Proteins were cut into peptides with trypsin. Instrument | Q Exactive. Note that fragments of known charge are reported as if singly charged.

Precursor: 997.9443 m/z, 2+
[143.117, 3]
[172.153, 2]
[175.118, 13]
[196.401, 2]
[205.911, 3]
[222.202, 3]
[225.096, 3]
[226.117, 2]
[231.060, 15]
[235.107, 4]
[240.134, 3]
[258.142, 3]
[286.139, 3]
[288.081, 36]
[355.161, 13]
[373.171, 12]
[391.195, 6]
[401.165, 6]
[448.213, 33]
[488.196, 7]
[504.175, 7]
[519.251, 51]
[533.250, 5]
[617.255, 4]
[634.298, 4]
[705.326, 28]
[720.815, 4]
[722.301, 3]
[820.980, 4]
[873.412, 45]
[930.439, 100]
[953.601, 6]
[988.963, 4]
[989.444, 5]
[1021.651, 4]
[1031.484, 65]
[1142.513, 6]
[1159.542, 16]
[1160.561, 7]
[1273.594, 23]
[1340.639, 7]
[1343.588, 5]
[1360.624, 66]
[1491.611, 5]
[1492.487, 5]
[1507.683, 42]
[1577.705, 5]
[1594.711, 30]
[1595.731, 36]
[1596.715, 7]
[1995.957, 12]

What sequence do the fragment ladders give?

The neutral mass calculated from the precursor m/z 997.9443 and charge 2+ is 1993.874 Da.

y series from the C-terminal end, starting value H2O + H+ (19.018):
y1 175.118: +156.100 = R
y3 391.195: +216.077 = possibly C + L/I, or D + T, or E + S (order not shown)
y4 448.213: +57.018 = G
y5 519.251: +71.038 = A
y6 705.326: +186.075 = W
y8 873.412: +168.086 = possibly A + P (order not shown)
y9 930.439: +57.027 = G
y10 1031.484: +101.045 = T
y11 1159.542: +128.058 = Q
y12 1273.594: +114.052 = N
y13 1360.624: +87.030 = S
y14 1507.683: +147.059 = F
y15 1594.711: +87.028 = S
The last y ion falls 400.17 short of MH+, which corresponds to a gap, left open

b ladder as read from the N-terminus, with a proton (1.007) as the base:
b2 231.060: +230.053 = possibly D + D
b3 288.081: +57.021 = G
b4 401.165: +113.084 = L/I
b5 488.196: +87.031 = S
b7 722.301: +234.105 = possibly A + Y, or F + S, or H + P (order not shown)

That gives <gap 230.053>GLSFSNQTG<gap 168.086>WAG<gap 216.077>R; these steps do not settle the rest. L stands for leucine or isoleucine, which have the same mass.

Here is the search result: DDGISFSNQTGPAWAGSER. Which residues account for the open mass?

230.053 = DD (calculated 230.054)
168.086 = PA (calculated 168.090)
216.077 = SE (calculated 216.075)
Calculated mass 1993.877 Da; observed 1993.874 Da.

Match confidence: 99%
Identified fragments: y1+ (175.118) | int. GPA (226.117) | b2+ (231.060) | int. SF (235.107) | int. GIS-H2O (240.134) | int. GIS (258.142) | int. DGI (286.139) | b3+ (288.081) | a4+ (373.171) | y3+ (391.195) | b4+ (401.165) | y4+ (448.213) | b5+ (488.196) | y5+ (519.251) | b6-H2O+ (617.255) | y6+ (705.326) | b7+ (722.301) | y8+ (873.412) | y9+ (930.439) | y10+ (1031.484) | y11-NH3+ (1142.513) | y11+ (1159.542) | y12+ (1273.594) | y13-NH3+ (1343.588) | y13+ (1360.624) | y14+ (1507.683) | y15-NH3+ (1577.705) | y15+ (1594.711)